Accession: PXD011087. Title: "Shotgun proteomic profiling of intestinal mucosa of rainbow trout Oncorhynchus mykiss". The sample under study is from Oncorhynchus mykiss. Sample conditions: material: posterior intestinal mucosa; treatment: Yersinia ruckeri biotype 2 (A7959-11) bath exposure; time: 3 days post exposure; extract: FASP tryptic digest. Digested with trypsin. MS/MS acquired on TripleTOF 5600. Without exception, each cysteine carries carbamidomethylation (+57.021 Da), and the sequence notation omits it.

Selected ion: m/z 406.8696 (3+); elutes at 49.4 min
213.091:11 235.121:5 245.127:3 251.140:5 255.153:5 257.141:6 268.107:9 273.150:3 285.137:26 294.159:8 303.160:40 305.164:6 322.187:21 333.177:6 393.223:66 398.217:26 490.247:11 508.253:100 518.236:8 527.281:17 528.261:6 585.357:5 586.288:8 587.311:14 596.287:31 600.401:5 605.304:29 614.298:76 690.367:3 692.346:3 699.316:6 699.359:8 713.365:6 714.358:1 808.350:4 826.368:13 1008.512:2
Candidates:
* FHLESPDAFR: very strong, 99%
Mods: none; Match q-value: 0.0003; Neutral mass: 1217.587 Da; Residues whose order the peaks leave open: F1-H2, F9-R10
Matched peaks:
a2 257.141
b2 285.137
y5^2 303.160
y2-17 305.164
y2 322.187
y3 393.223
b3 398.217
y4-18 490.247
y4 508.253
b5-18 596.287
y5 605.304
b5 614.298
y6 692.346
b7-18 808.350
b7 826.368